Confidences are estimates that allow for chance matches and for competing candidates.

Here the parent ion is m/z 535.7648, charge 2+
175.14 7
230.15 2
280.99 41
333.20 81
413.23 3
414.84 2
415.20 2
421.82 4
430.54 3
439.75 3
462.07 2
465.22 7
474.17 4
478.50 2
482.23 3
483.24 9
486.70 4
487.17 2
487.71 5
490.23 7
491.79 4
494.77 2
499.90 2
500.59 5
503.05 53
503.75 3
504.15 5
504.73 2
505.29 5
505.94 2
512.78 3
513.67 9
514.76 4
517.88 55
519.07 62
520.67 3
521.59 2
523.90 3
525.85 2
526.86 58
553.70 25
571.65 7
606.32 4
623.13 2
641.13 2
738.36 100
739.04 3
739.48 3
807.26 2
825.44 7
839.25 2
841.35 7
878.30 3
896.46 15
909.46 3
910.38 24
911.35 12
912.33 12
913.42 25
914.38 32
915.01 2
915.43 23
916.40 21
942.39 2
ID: [+304.2071]-C[+57.0215]TGDSAR [secure]
Modifications: a TMTpro tag on the N-terminus and carbamidomethylation on C1
Molecular formula: C35[13C]7H72N12[15N]2O16S
Theoretical neutral mass: 1069.5147 Da
Precursor error: +0.3 ppm
Intensity explained: 34%
Backbone bonds with an ion: 4 of 6
Protein: Iron-sulfur-binding reductase (KY5_4231c, A0A291QC13)
Position in protein: 519-525
Species: Streptomyces formicae
Order not shown by the fragments: T2-D4
Interpreted peaks:
y(1): 175.14
y(3): 333.20
b(1): 465.22
y(5)-H2O: 487.17
precursor-H2O²⁺: 526.86
y(6): 606.32
b(4): 738.36
b(5): 825.44
b(6): 896.46

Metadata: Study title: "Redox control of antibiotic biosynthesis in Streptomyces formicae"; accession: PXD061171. The sample was sourced from Streptomyces formicae. Protease: trypsin. Acquisition: CID on Orbitrap Eclipse. Fragments were measured at unit resolution, so match them within 0.5 m/z.